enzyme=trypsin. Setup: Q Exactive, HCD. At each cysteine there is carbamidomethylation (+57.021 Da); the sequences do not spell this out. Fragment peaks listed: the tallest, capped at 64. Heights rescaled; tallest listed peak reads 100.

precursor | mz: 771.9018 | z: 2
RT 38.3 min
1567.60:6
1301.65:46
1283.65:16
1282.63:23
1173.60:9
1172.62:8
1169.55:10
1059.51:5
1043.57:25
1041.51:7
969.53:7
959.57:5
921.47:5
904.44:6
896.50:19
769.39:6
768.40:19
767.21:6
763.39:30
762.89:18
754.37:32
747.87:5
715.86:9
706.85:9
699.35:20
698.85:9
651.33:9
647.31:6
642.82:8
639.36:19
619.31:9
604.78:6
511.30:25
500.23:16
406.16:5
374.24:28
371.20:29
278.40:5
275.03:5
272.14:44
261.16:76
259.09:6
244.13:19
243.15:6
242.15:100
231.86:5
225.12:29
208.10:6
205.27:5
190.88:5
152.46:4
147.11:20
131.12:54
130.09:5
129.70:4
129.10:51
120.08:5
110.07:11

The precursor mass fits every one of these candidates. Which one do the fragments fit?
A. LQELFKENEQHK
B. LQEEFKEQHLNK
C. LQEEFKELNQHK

B fits best.

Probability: 99%
Identified fragments:
y1+	147.11
y2+	261.16
y3+	374.24
y4+	511.30
y5+	639.36
y6+	768.40
y7+	896.50
y8+	1043.57
y9+	1172.62
y10+	1301.65
y10++	651.33
b2+	242.15
b3+	371.20
b4+	500.23
b5+	647.31
b7+	904.44
b9+	1169.55
b10+	1282.63
b11++	698.85
y1-H2O+	129.10
y1-NH3+	130.09
y2-NH3+	244.13
y10-H2O+	1283.65
y10-NH3++	642.82
y11-NH3++	706.85
b2-NH3+	225.12
a5+	619.31
prec-H2O++	762.89
prec-NH3++	763.39
int. EE	259.09
int. EEF	406.16
imm H	110.07
imm F	120.08